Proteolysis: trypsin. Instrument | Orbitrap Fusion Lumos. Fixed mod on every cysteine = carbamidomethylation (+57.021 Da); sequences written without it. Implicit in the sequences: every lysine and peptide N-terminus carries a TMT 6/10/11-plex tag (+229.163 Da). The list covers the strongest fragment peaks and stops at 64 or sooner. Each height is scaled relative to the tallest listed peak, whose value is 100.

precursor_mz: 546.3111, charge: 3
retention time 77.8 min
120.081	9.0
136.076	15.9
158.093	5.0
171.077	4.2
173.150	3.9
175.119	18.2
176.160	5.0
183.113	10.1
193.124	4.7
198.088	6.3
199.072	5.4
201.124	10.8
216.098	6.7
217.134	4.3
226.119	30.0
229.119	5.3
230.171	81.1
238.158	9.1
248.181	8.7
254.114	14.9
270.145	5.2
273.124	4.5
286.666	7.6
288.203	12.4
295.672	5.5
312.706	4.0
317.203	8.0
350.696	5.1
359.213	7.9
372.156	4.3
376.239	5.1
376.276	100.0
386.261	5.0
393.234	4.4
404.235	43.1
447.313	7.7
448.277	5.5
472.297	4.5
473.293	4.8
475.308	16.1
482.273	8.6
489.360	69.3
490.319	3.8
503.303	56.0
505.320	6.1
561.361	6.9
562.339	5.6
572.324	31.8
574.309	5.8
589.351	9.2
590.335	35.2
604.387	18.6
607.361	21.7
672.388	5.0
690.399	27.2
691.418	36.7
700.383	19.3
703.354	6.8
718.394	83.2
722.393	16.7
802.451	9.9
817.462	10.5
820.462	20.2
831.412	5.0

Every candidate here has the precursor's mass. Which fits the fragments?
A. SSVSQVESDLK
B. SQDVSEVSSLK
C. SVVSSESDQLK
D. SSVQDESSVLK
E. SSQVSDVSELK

(A)
Matched b and y ions per candidate: 11 for A, 3 for B, 3 for C, 5 for D and 5 for E.

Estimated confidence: 0.99
Fragment annotation:
| m/z | ion |
|---|---|
| 198.088 | int SQ-H2O |
| 201.124 | int VE-CO |
| 216.098 | int SQ |
| 229.119 | int VE |
| 230.171 | intact tag |
| 317.203 | b_1+ |
| 376.239 | a_2+ |
| 376.276 | y_1+ |
| 404.235 | b_2+ |
| 475.308 | a_3+ |
| 489.360 | y_2+ |
| 503.303 | b_3+ |
| 562.339 | a_4+ |
| 572.324 | b_4-H2O+ |
| 590.335 | b_4+ |
| 604.387 | y_3+ |
| 690.399 | a_5+ |
| 691.418 | y_4+ |
| 700.383 | b_5-H2O+ |
| 718.394 | b_5+ |
| 802.451 | y_5-H2O+ |
| 817.462 | b_6+ |
| 820.462 | y_5+ |